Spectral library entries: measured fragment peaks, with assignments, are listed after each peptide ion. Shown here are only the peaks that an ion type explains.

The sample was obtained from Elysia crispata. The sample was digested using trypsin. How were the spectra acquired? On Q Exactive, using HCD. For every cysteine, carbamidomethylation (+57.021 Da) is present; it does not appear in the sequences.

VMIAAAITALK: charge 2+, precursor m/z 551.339
84.081=0.181 = imm. K-17
86.097=1.000 = imm. L/I
129.102=0.269 = y1-18
130.086=0.058 = y1-17
147.113=0.077 = y1
203.121=0.244 = a2
231.116=0.163 = b2
260.196=0.037 = y2
331.231=0.040 = y3
432.278=0.042 = y4
758.469=0.062 = y8
Chance of being right: 0.99

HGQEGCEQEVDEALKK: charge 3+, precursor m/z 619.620
129.102=1.000 = y1-18
130.086=0.186 = y1-17
133.044=0.278 = imm. C(cam)
195.087=0.360 = b2
275.206=0.303 = y2
316.117=0.317 = int DEA
323.144=0.243 = b3
415.184=0.307 = int VDEA
452.191=0.365 = b4
459.330=0.404 = y4
491.200=0.250 = b5-18
509.214=0.663 = b5
588.380=0.342 = y5
669.244=0.849 = b6
703.400=0.640 = y6
798.295=0.420 = b7
802.477=0.505 = y7
926.351=0.371 = b8
931.508=0.415 = y8
1055.384=0.417 = b9
Chance of being right: 0.99

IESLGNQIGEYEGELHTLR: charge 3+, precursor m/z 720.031
173.129=0.460 = int SL-28
175.119=0.271 = y1
187.071=0.148 = int GE
201.123=0.667 = int SL
215.139=0.419 = a2
243.134=0.348 = b2
300.130=0.192 = int GNQ
312.156=0.270 = b3-18
330.165=0.184 = b3
389.254=0.147 = y3
413.215=0.152 = int LGNQ
526.312=0.294 = y4
639.398=0.204 = y5
768.441=0.125 = y6
825.463=0.465 = y7
954.501=0.282 = y8
1117.566=0.289 = y9
1246.601=0.133 = y10
1303.630=1.000 = y11
1416.710=0.192 = y12
Chance of being right: 0.99